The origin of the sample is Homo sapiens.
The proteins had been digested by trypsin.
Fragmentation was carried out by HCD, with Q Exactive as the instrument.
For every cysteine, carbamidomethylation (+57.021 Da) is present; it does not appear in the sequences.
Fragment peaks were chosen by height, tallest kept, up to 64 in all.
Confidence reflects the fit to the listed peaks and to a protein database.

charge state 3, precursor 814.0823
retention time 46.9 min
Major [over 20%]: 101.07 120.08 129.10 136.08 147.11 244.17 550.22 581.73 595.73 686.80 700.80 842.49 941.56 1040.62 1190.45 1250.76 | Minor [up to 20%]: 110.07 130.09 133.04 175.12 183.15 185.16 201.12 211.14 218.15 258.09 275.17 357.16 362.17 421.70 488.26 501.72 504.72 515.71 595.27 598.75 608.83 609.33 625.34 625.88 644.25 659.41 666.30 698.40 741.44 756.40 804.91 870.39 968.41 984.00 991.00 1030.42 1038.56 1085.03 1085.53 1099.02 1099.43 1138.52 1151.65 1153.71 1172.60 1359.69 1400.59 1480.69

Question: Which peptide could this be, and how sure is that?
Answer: PCVTHAGFCCPLVVTMRPIPK (90%)

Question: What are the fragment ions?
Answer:
- 147.11: y1
- 244.17: y2
- 741.44: y6
- 842.49: y7
- 941.56: y8
- 1040.62: y9
- 1153.71: y10
- 1250.76: y11
- 625.88: y11^2+
- 258.09: b2
- 357.16: b3
- 595.27: b5
- 666.30: b6
- 362.17: b7^2+
- 870.39: b8
- 1030.42: b9
- 515.71: b9^2+
- 1190.45: b10
- 595.73: b10^2+
- 644.25: b11^2+
- 1400.59: b12
- 700.80: b12^2+
- 1099.02: b19^2+
- 129.10: y1-18
- 130.09: y1-17
- 183.15: int(PL-28)
- 201.12: int(VT)
- 211.14: int(PL)
- 488.26: int(VTMR)
- 110.07: imm(H)
- 120.08: imm(F)
- 133.04: imm(C(cam))

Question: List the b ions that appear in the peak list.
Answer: b2, b3, b5, b6, b7, b8, b9, b10, b11, b12 and b19.